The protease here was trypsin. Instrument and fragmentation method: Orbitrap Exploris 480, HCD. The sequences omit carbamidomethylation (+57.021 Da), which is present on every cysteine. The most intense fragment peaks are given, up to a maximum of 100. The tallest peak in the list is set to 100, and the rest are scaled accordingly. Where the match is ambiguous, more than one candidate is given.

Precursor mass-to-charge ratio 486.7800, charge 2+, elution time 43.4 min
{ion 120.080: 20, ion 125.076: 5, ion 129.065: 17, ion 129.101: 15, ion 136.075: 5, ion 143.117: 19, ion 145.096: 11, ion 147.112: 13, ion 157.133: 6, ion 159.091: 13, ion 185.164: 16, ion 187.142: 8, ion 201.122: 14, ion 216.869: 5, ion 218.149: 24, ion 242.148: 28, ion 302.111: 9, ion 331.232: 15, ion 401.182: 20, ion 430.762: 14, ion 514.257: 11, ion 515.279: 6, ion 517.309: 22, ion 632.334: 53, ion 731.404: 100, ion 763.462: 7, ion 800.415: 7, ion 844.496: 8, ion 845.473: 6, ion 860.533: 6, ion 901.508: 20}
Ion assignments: y_1 147.112, y_2 218.149, y_3 331.232, y_4 517.309, y_5 632.334, y_6 731.404, y_8 901.508, b_2 129.065, b_3 242.148, y_1-H2O 129.101, y_2-NH3 201.122, internal-DW 302.111, internal-VDW 401.182, Imm-W 159.091
First choice: AGIVDWLAK (confidence 0.99)
Modifications: none | Precursor error: +1.5 ppm | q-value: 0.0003 | Observed mass: 971.545 Da